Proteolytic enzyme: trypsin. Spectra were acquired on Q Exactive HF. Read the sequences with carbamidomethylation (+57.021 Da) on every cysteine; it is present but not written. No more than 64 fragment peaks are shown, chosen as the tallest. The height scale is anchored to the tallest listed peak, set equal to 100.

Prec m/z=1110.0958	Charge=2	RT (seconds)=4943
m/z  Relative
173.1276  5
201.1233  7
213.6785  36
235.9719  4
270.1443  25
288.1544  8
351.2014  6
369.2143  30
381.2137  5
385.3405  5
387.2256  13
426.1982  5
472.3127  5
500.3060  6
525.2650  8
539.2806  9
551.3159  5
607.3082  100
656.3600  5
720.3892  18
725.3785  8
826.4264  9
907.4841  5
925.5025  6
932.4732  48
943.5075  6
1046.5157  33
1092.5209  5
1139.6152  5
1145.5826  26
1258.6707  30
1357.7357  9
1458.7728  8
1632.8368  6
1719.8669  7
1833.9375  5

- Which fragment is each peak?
  y5 607.3082; y8 932.4732; y9 1046.5157; b4-H2O 369.2143; y11 1258.6707; y10 1145.5826; b3-H2O 270.1443; y6 720.3892; b4 387.2256; y12 1357.7357; y13 1458.7728; b3 288.1544; b2 201.1233; y16 1719.8669; y15 1632.8368; b10-H2O 943.5075; b5 500.3060; b7-H2O 656.3600; int(VNPD) 426.1982; y3 381.2137; a5 472.3127; a2 173.1276

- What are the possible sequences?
  SLSVLSSSTVIVNPDIPEAYK (almost certain)

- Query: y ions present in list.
  y3, y5, y6, y8, y9, y10, y11, y12, y13, y15 and y16.

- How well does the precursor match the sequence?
  The m/z calculates to 1110.0939, so the error is +1.7 ppm.

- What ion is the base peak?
  The peak at m/z 607.3082 belongs to y5, i.e. the last 5 residues (PEAYK), charge 1+.

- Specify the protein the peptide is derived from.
  Replication protein A 70 kDa DNA-binding subunit (Rpa1, Q8VEE4), residues 399 to 419.